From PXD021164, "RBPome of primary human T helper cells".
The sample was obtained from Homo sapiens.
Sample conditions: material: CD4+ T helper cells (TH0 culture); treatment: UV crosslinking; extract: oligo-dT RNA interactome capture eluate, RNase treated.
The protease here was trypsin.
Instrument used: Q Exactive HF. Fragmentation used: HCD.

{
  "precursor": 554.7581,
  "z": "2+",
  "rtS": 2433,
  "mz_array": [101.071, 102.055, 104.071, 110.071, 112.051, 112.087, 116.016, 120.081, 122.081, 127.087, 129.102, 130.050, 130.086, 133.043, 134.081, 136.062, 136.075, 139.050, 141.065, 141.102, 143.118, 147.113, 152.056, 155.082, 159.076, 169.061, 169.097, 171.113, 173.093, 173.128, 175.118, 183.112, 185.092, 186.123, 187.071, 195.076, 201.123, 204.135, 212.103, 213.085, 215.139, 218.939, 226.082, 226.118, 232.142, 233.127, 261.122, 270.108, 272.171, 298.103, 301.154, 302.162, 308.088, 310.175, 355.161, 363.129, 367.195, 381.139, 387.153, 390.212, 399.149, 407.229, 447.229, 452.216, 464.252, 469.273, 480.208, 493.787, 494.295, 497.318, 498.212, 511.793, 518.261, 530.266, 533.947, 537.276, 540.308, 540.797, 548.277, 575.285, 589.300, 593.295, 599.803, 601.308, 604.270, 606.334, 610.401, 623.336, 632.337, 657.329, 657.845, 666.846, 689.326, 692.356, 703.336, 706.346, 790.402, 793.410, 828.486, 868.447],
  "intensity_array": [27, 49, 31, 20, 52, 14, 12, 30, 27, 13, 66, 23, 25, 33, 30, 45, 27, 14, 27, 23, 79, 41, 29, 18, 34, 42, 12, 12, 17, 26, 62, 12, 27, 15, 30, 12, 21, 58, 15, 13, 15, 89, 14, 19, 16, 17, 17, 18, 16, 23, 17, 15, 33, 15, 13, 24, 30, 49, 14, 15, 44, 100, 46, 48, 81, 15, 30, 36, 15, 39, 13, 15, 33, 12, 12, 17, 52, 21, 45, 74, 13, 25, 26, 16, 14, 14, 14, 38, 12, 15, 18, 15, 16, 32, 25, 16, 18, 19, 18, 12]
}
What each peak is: 147.113 [y_1 +K]; 310.175 [y_2 +Y]; 407.229 [y_3 +P]; 593.295 [y_4 +E(cam)]; 692.356 [y_5 +V]; 793.410 [y_6 +T]; 187.071 [b_2 +EG]; 129.102 [y_1-H2O]; 130.086 [y_1-NH3]; 575.285 [y_4-H2O]; 169.061 [b_2-H2O]; 298.103 [b_3-H2O]; 399.149 [b_4-H2O]; 498.212 [b_5-H2O]; 102.055 [a_1]; 159.076 [a_2]; 136.075 [immonium Y]
Interpretation: EGETVE(cam)PYK
Certainty: 0.40
Other possibilities: another sequence or form (prob. 0.60)
Precursor neutral mass: 1107.502 Da